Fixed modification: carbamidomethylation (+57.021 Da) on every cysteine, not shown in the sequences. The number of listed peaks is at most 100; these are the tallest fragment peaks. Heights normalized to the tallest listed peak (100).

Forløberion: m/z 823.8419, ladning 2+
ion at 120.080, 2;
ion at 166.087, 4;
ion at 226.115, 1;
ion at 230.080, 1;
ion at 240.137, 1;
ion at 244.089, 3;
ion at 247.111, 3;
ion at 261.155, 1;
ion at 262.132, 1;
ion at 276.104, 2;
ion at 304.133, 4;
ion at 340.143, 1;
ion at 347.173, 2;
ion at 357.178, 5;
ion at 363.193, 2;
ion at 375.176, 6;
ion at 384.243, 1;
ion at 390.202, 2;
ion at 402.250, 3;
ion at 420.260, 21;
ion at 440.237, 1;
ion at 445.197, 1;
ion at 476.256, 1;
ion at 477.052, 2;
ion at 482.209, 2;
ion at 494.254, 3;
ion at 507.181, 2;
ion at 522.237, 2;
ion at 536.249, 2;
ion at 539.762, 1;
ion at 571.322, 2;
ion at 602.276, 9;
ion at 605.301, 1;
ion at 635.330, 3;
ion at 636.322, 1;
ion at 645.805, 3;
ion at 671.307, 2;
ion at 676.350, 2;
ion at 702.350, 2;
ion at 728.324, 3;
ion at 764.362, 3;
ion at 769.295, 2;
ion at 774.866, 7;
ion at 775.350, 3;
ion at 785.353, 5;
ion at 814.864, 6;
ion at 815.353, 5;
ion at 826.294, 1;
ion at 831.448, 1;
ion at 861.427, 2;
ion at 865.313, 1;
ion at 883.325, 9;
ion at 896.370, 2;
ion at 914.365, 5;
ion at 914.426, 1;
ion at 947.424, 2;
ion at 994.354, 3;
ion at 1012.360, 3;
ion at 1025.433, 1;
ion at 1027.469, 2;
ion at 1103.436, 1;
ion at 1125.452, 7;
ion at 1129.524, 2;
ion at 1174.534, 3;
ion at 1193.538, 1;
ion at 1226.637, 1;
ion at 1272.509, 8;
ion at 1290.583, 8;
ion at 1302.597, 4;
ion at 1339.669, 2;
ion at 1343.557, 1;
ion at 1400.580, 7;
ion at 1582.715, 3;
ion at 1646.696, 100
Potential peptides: {"VM[Oxidation]GAFLEGGS[Phospho]PDENK": "very strong, 99%"}
Modified residues: oxidation on M2 and phosphorylation on S10
Elemental formula: C66H104N17O28PS
Calculated mass: 1645.6695 Da
Cleavages seen: 10 of 14
Measured neutral mass: 1645.669 Da
Identified fragments: Imm-F at 120.08 | b2 at 247.11 | y2 at 261.16 | M[Oxidation]GA internal at 276.10 | b3 at 304.13 | a4 at 347.17 | LEGG internal at 357.18 | b4 at 375.18 | y3 at 390.20 | b5 at 522.24 | b6-CH4SO at 571.32 | y5 at 602.28 | b6 at 635.33 | y6-H3PO4 at 671.31 | y7-H3PO4 at 728.32 | b7 at 764.36 | p-H3PO4(2+) at 774.87 | y8-H3PO4 at 785.35 | y7 at 826.29 | y8-H2O at 865.31 | y8 at 883.33 | b10-H3PO4 at 947.42 | y9-H2O at 994.35 | y9 at 1012.36 | y10-H3PO4 at 1027.47 | y10 at 1125.45 | y11-H3PO4 at 1174.53 | y11 at 1272.51 | y13-H3PO4 at 1302.60 | y12 at 1343.56 | y13 at 1400.58

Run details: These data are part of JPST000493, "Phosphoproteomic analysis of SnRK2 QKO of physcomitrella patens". Recorded for this sample: organism: Physcomitrella patens. The proteins had been digested by trypsin. Instrument for these spectra: TripleTOF 5600.